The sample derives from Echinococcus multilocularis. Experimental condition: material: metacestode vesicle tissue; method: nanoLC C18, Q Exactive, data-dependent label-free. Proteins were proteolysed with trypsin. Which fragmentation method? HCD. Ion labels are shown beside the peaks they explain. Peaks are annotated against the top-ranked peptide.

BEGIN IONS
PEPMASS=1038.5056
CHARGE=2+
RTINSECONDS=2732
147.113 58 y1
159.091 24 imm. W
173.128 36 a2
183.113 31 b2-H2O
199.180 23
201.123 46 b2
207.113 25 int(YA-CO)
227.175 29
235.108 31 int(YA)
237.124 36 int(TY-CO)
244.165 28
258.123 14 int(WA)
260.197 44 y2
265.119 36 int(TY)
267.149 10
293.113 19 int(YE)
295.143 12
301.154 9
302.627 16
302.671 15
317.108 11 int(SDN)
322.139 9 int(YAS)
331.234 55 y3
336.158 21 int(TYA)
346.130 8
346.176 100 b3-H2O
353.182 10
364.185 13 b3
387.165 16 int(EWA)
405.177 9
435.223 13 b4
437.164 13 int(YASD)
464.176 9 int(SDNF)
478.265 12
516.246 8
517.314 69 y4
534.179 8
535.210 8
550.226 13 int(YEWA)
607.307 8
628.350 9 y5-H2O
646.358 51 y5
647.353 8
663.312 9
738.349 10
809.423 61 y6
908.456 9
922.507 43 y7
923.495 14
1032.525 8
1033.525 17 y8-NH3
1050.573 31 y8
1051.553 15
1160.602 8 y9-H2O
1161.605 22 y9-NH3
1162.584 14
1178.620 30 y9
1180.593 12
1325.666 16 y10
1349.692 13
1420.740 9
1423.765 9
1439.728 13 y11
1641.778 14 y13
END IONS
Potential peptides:
* VTYASDNFQQLYEWALK (99%)
Elemental formula: C97H138N22O29
Precursor error: -1.6 ppm
Bonds covered: 14 of 16
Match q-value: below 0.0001
From protein: glutamine--tRNA ligase (EmuJ_000248300, A0A087W1R7)
Residues: 116-132
Neutral mass: 2074.997 Da
Residues whose order the peaks leave open: V1-T2, S5-D6